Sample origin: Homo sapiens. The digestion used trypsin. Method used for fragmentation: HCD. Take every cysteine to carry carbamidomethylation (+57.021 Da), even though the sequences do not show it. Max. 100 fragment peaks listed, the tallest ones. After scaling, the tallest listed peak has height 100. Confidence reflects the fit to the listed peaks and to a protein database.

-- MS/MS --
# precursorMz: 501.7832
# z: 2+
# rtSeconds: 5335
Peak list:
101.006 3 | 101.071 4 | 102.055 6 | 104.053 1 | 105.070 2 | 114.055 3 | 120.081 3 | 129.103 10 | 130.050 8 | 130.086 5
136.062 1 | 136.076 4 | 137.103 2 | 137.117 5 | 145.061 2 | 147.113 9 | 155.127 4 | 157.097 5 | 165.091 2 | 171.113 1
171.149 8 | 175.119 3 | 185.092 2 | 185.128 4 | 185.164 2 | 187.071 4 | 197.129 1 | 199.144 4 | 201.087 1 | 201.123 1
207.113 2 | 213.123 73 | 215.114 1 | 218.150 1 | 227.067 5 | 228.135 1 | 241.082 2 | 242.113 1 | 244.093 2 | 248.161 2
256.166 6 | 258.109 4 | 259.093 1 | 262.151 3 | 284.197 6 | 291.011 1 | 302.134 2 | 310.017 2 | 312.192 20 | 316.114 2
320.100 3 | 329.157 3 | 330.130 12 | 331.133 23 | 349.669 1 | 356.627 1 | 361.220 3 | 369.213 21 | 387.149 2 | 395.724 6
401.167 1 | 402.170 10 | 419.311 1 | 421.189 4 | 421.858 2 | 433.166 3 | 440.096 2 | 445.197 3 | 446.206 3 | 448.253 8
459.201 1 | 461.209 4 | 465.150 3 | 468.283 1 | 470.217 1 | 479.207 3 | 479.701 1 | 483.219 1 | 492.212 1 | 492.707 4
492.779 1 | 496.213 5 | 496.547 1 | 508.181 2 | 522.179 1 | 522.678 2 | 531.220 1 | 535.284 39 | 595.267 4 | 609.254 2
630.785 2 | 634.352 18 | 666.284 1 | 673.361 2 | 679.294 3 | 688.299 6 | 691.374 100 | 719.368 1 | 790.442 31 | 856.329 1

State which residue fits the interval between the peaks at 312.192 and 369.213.
Taking the difference yields 57.021, in agreement with glycine (G), residue mass 57.021.

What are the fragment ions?
114.06 b_1; 129.10 internal VG-CO; 157.10 internal VG; 171.15 internal VV-CO; 175.12 y_1; 185.13 a_2; 199.14 internal VV; 213.12 b_2; 256.17 internal VVG; 262.15 y_2; 284.20 a_3; 312.19 b_3; 361.22 y_3; 369.21 b_4; 395.72 y_8 2+; 448.25 y_4; 468.28 b_5; 492.78 parent-H2O 2+; 535.28 y_5; 634.35 y_6; 673.36 y_7-H2O; 691.37 y_7; 790.44 y_8

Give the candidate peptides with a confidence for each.
[Acetyl]-AVVGVSSVSR
Assignment confidence: 99%

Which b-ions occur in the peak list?
b1, b2, b3, b4 and b5.